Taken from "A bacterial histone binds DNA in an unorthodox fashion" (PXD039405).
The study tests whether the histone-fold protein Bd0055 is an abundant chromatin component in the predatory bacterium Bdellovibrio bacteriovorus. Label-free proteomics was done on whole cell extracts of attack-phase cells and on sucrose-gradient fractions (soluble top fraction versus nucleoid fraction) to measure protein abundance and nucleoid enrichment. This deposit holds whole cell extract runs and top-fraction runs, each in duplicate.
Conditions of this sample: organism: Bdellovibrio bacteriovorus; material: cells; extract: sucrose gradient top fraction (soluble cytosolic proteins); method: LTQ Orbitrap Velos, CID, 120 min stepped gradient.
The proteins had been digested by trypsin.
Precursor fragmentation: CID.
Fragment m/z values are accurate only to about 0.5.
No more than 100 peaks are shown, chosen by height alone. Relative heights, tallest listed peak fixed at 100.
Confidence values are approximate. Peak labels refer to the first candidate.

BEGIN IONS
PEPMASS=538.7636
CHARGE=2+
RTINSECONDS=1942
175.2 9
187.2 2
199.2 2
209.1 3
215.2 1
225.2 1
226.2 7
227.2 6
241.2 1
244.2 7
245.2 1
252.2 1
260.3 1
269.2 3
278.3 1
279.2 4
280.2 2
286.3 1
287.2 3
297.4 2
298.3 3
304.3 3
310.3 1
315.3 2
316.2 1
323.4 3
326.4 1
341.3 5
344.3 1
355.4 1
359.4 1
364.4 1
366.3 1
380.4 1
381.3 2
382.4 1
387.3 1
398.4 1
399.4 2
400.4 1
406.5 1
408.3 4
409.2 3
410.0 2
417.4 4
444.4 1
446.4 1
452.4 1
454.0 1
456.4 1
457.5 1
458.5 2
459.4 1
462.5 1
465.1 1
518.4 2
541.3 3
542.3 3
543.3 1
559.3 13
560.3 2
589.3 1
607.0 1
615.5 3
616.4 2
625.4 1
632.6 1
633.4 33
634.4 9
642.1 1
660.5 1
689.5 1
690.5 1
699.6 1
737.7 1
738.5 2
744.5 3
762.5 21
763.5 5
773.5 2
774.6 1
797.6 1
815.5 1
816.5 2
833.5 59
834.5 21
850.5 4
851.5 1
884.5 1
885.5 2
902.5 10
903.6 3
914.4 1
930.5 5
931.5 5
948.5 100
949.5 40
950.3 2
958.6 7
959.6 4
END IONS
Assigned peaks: y1 at 175.2; b2-H2O at 226.2; b2 at 244.2; b3-H2O at 297.4; b3-NH3 at 298.3; y2 at 304.3; b3 at 315.3; y4 at 518.4; b5-H2O at 541.3; b5 at 559.3; b5 13C at 560.3; y5 at 633.4; y5 13C at 634.4; y6-H2O at 744.5; y6 at 762.5; y6 13C at 763.5; y7 at 833.5; y7 13C at 834.5; b8-NH3 at 885.5; b8 at 902.5; b8 13C at 903.6; y8-H2O at 930.5; y8 at 948.5; y8 13C at 949.5
Candidate sequences:
1) KDAEDTLER - 0.99
Chemical formula: C43H73N13O19
Monoisotopic mass: 1075.5146 Da
Intensity explained: 73%
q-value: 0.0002
From protein: LPS biosynthesis protein WbpG (wbpG, Q6MME4)
Taxon: Bdellovibrio bacteriovorus
Order not fixed by the main ion series: T6-L7